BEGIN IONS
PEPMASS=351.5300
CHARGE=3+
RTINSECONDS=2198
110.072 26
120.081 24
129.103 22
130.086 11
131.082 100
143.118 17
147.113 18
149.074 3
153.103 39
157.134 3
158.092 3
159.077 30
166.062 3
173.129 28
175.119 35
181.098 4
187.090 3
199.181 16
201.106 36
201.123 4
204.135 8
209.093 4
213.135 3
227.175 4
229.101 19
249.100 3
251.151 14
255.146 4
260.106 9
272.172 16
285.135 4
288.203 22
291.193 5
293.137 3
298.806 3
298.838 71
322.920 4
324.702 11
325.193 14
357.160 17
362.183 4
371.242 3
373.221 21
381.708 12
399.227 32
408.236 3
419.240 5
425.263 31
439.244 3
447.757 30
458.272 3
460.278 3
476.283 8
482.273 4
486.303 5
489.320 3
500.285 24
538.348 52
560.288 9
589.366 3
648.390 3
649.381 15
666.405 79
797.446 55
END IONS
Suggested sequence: SAPMQLHLR (99%)
Mods: none
Chemical formula: C45H77N15O12S
Share of listed intensity explained: 65%
Bonds covered: 7 of 8
Protein match: Apolipoprotein M (APOM, O95445)
Observed mass: 1051.568 Da
Explained peaks: 131.082 (a_2) | 666.405 (y_5) | 298.838 (y_7³⁺) | 797.446 (y_6) | 538.348 (y_4) | 201.106 (int PM-CO) | 175.119 (y_1) | 399.227 (y_6²⁺) | 425.263 (y_3) | 447.757 (y_7²⁺) | 159.077 (b_2) | 110.072 (Imm-H) | 288.203 (y_2) | 229.101 (int PM) | 357.160 (int PMQ) | 649.381 (y_5-NH3) | 325.193 (y_5-NH3²⁺) | 251.151 (int LH) | 260.106 (int MQ) | 158.092 (y_1-NH3) | 408.236 (y_3-NH3) | 439.244 (y_7-NH3²⁺) | 213.135 (y_3²⁺)

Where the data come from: Origin (species): Homo sapiens. The peptide ions were fragmented by HCD.